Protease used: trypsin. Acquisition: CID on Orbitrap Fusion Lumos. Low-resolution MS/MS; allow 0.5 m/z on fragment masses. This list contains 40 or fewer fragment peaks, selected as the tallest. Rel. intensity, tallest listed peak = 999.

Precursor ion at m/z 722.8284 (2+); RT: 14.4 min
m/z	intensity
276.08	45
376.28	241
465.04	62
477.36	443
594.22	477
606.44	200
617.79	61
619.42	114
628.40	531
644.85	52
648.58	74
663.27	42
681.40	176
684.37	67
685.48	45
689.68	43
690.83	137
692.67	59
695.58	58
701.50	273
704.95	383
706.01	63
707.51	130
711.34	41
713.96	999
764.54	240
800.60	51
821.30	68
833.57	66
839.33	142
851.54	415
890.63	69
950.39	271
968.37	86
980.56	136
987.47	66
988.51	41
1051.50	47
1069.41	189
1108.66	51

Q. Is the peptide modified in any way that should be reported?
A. Yes (acetylation on the N-terminus, oxidation on M1, oxidation on M2 and a TMT 6/10/11-plex tag on K10).

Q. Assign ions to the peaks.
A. 713.96 -> p-H2O++ | 628.40 -> y9++ | 594.22 -> b4 | 477.36 -> y2 | 851.54 -> y6 | 950.39 -> b8-H2O | 376.28 -> y1 | 764.54 -> y5 | 606.44 -> y3 | 1069.41 -> b9 | 681.40 -> b5 | 839.33 -> b7 | 980.56 -> y7 | 707.51 -> y4 | 619.42 -> y9-H2O++ | 968.37 -> b8 | 821.30 -> b7-H2O | 833.57 -> y6-H2O | 465.04 -> b3 | 1108.66 -> y8 | 1051.50 -> b9-H2O | 663.27 -> b5-H2O

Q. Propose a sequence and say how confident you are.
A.
- [+42.0106]-M[+15.9949]M[+15.9949]QESGTETK[+229.1629] 99%

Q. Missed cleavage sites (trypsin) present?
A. Missed cleavages: none.

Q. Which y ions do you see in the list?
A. y1, y2, y3, y4, y5, y6, y7, y8 and y9.

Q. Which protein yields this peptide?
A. Forkhead box protein P1 (FOXP1, Q9H334), residues 1 to 10.

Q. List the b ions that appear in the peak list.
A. b3, b4, b5, b7, b8 and b9.